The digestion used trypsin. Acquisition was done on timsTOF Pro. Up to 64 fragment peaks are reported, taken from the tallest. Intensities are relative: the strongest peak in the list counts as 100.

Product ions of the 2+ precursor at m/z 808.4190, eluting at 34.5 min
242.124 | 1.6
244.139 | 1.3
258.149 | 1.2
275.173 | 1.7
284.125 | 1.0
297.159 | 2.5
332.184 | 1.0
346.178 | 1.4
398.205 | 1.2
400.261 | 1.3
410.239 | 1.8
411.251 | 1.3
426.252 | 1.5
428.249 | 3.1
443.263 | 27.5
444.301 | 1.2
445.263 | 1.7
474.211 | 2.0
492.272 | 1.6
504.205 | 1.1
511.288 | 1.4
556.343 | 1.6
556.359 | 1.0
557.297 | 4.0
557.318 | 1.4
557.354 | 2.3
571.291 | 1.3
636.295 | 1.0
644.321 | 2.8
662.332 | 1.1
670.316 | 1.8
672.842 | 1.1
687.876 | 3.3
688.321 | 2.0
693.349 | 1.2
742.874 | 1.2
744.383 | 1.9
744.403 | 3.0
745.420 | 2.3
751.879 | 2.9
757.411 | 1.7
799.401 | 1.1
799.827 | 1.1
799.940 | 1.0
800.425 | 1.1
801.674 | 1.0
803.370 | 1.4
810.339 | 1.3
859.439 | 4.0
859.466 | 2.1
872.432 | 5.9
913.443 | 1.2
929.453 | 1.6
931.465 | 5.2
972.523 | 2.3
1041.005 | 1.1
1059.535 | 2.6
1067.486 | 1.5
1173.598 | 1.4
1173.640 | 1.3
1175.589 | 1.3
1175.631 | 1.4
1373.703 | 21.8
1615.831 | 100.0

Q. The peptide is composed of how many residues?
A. The peptide has 15 residues.

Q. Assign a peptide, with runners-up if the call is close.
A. LEKGEAIDGM(+15.99)IPAQK (99%)

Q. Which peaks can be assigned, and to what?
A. [(258.149, "y2-NH3"), (275.173, "y2"), (410.239, "b4-H2O"), (428.249, "b4"), (443.263, "y4"), (556.343, "y5"), (557.297, "b5"), (662.332, "b13-H2O²⁺"), (742.874, "y14-H2O²⁺"), (751.879, "y14²⁺"), (799.401, "precursor-H2O²⁺"), (1059.535, "y10"), (1173.598, "b11"), (1373.703, "y13"), (1615.831, "precursor")]

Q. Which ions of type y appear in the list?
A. y2, y4, y5, y10, y13 and y14.

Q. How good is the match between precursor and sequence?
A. Since the calculated m/z is 808.4216, the error works out to -3.3 ppm.

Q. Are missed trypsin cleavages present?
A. Missed after K3; count 1.

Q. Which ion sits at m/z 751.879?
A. The m/z 751.879 peak is y14²⁺, meaning the last 14 residues (EKGEAIDGMIPAQK), charge 2+.